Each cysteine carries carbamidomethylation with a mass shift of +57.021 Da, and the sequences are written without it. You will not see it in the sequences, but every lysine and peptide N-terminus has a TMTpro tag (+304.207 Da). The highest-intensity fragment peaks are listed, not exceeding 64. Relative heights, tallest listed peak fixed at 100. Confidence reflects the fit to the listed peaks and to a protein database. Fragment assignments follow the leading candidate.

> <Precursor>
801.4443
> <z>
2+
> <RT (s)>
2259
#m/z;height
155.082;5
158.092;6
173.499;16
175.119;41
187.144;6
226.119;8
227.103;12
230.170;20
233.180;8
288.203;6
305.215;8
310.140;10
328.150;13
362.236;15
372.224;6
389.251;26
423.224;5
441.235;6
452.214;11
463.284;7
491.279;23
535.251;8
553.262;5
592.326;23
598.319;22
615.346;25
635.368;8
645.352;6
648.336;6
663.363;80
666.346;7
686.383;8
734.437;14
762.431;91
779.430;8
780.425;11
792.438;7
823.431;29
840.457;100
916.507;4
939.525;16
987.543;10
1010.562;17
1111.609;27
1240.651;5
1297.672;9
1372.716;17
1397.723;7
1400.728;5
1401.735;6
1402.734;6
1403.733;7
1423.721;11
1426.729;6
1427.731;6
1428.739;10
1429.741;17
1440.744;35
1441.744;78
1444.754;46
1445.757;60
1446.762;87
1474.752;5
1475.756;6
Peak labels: 175.119 (y1 +R), 288.203 (y2 +L), 389.251 (y3 +T), 615.346 (y5 +PE), 686.383 (y6 +A), 840.457 (y8 +PG), 939.525 (y9 +V), 1010.562 (y10 +A), 1111.609 (y11 +T), 1240.651 (y12 +E), 362.236 (b1 +G), 491.279 (b2 +E), 592.326 (b3 +T), 663.363 (b4 +A), 762.431 (b5 +V), 916.507 (b7 +PG), 987.543 (b8 +A), 158.092 (y1-NH3), 372.224 (y3-NH3), 598.319 (y5-NH3), 823.431 (y8-NH3), 645.352 (b4-H2O), 463.284 (a2), 635.368 (a4), 734.437 (a5), 792.438 (prec-H2O^2+), 155.082 (int. PG), 226.119 (int. PGA), 227.103 (int. PE), 310.140 (int. PET-H2O), 328.150 (int. PET), 441.235 (int. PETL), 452.214 (int. PGAPE), 553.262 (int. PGAPET), 305.215 (cleaved tag)
ID: GETAVPGAPETLR (99%)
Mods: only the fixed ones
Chemical formula: C63[13C]7H117N17[15N]2O23
Calculated mass: 1600.8745 Da
Share of listed intensity explained: 58%
Cleavages seen: 10 of 12
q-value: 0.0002
Protein match: Glycerol-3-phosphate phosphatase (Pgp, D3ZDK7)
Protein positions: 42-54
Order not shown by the fragments: P6-G7, P9-E10

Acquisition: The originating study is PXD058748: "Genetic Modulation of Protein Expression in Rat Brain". Derived from Rattus norvegicus. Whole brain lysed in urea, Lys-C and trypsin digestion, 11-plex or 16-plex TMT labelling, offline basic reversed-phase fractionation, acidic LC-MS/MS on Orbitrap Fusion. The sample: material: whole brain. Proteins were proteolysed with trypsin. Instrument: Orbitrap Fusion (fragmentation by HCD).